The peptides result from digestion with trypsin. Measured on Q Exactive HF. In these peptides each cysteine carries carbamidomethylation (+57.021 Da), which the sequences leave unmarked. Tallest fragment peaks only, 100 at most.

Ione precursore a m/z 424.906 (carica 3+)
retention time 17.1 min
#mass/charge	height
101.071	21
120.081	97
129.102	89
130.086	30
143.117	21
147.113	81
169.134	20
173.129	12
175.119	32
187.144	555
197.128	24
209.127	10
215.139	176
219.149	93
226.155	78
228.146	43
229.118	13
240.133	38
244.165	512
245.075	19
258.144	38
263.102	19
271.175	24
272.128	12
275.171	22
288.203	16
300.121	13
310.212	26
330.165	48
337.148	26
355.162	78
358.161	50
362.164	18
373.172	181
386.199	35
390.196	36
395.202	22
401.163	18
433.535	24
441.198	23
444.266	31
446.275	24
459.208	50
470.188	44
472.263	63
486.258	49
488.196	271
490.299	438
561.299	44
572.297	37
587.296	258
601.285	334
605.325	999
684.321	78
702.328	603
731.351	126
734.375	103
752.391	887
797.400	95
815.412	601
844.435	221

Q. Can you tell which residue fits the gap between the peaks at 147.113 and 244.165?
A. The gap equals 97.052 and corresponds to proline (P), which has a residue mass of 97.053.

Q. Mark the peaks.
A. 129.102 [y1-H2O] | 130.086 [y1-NH3] | 147.113 [y1] | 187.144 [a2] | 197.128 [b2-H2O] | 215.139 [b2] | 226.155 [y2-H2O] | 244.165 [y2] | 310.212 [b3-H2O] | 330.165 [internal TLD] | 355.162 [internal DEK-H2O] | 358.161 [internal LDE] | 373.172 [internal DEK] | 459.208 [internal TLDE] | 486.258 [internal LDEK] | 488.196 [internal DEKD] | 731.351 [y6] | 844.435 [y7]

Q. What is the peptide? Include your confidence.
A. TLLTLDEKDPK (very high, 99%)

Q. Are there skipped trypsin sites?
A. After K8; 1 in total.